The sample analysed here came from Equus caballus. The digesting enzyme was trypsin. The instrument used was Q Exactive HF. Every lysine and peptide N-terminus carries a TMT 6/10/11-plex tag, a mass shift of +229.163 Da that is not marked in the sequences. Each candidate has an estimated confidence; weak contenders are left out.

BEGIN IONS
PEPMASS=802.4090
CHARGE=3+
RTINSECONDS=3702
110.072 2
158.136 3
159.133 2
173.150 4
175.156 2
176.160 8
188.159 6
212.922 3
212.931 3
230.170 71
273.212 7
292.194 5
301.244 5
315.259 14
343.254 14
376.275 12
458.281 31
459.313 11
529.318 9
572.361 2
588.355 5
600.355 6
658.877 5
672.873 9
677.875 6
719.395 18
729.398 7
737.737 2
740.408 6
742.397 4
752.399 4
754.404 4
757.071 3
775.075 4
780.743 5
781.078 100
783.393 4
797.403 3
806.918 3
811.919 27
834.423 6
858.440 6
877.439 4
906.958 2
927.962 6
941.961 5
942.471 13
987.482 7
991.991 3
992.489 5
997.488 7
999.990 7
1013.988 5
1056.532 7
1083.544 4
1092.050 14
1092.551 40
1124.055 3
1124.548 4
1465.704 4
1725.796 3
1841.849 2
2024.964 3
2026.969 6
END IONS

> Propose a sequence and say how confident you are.
IDAAEEEKYDMEM[+15.9949]K
Match confidence: strong, 95%

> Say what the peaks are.
781.078 -> precursor-CH4SO+++, 230.170 -> whole tag, 458.281 -> b2, 811.919 -> b10++, 719.395 -> y4-CH4SO, 343.254 -> b1, 315.259 -> a1, 376.275 -> y1, 459.313 -> y2-CH4SO, 672.873 -> b8++, 529.318 -> b3, 729.398 -> b5, 987.482 -> b7, 997.488 -> y6-CH4SO, 858.440 -> b6, 834.423 -> y5-CH4SO, 600.355 -> b4, 588.355 -> y3-CH4SO, 941.961 -> b12++, 754.404 -> b9++, 877.439 -> b11++, 783.393 -> y4, 572.361 -> a4

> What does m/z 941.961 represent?
m/z 941.961 represents b12++, namely the first 12 residues (IDAAEEEKYDME), charge 2+.

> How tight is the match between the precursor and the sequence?
Since the calculated m/z is 802.4110, the error works out to -2.4 ppm.